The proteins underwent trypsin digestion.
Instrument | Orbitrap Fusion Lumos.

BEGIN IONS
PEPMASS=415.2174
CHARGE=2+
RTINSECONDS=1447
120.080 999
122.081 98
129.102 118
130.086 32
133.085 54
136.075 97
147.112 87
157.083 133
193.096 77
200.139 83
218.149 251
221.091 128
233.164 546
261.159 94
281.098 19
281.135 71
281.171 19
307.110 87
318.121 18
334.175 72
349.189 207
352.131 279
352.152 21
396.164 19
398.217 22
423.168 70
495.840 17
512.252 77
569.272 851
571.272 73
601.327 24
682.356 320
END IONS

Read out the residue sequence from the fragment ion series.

Precursor neutral mass is 828.420 Da (m/z 415.2174, charge state 2+).

y ladder from the C-terminus, baseline water + proton = 19.018:
y1 147.112: +128.094 = K
y2 218.149: +71.037 = A
y3 349.189: +131.040 = M
y4 512.252: +163.063 = Y
y5 569.272: +57.020 = G
y6 682.356: +113.084 = L/I
Subtracting the last y ion from MH+: 147.07 = F

Peptide matched to the spectrum: FLGYMAK, computed mass 828.420 Da. The ladders do not distinguish L from I.

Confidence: secure
Annotated peaks:
120.08 imm F
129.10 y1-H2O
130.09 y1-NH3
136.08 imm Y
147.11 y1
193.10 internal GY-CO
200.14 y2-H2O
218.15 y2
221.09 internal GY
233.16 a2
261.16 b2
334.18 internal LGY
349.19 y3
352.13 internal GYM
423.17 internal GYMA
512.25 y4
569.27 y5
682.36 y6